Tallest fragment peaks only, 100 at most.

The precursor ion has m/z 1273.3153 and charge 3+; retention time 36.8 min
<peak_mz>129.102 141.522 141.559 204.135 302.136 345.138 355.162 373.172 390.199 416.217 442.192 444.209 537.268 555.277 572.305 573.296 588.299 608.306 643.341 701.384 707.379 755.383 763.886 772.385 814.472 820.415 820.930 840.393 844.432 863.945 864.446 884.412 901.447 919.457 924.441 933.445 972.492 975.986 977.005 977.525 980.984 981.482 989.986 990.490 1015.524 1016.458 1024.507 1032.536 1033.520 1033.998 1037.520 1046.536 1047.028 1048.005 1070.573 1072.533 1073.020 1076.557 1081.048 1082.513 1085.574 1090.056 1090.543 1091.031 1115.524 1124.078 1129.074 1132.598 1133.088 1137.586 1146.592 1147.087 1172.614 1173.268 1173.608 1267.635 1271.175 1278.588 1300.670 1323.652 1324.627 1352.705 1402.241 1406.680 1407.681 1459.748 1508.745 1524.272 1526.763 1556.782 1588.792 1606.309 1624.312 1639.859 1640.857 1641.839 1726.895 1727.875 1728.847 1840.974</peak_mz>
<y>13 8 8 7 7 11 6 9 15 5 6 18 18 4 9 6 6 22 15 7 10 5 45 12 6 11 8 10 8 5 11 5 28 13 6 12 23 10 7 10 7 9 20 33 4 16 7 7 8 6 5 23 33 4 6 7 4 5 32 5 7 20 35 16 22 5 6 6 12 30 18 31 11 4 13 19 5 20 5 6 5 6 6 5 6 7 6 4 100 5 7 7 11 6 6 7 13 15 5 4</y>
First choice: VSDAAKAEEDVYKTGDSVLISIPEQSIAGHVAFGEGK
Confidence: 99%
Modified residues: none | Formula: C167H265N43O59 | Monoisotopic mass: 3816.9058 Da | Error: +4.8 ppm | Explained intensity: 65% | Bonds covered: 27 of 36 | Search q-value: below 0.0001 | Organism: Methanococcus maripaludis | Observed mass: 3816.924 Da
Fragment annotation: {"129.102": "y1-18", "204.135": "y2", "302.136": "b3", "355.162": "b4-18", "373.172": "b4", "390.199": "y4", "416.217": "a5", "442.192": "internal PEQS", "444.209": "b5", "537.268": "y5", "555.277": "b6-17", "572.305": "b6", "608.306": "y6", "643.341": "b7", "707.379": "y7", "763.886": "y15(2+)", "772.385": "b8", "840.393": "b16(2+)", "844.432": "y8", "863.945": "y17(2+)", "901.447": "y9", "924.441": "b18-18(2+)", "933.445": "b18(2+)", "972.492": "y10", "980.984": "b19-18(2+)", "981.482": "b19-17(2+)", "989.986": "b19(2+)", "990.490": "b19(2+) M+1", "1016.458": "b10", "1037.520": "b20-18(2+)", "1046.536": "b20(2+)", "1081.048": "b21-18(2+)", "1085.574": "y11", "1115.524": "b11", "1137.586": "b22-18(2+)", "1146.592": "b22(2+)", "1147.087": "y23-18(2+)", "1172.614": "y12", "1173.608": "y12 M+1", "1267.635": "precursor-17(3+)", "1278.588": "b12", "1300.670": "y13", "1323.652": "b25(2+)", "1406.680": "b13", "1407.681": "b13 M+1", "1508.745": "y15-18", "1526.763": "y15", "1639.859": "y16", "1640.857": "y16 M+1", "1726.895": "y17"}

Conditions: Species in the dataset: Nitratidesulfovibrio vulgaris str. Hildenborough and Methanococcus maripaludis S2. Proteins were digested with trypsin. The measurements used Orbitrap Exploris 480 as the mass spectrometer and HCD for fragmentation.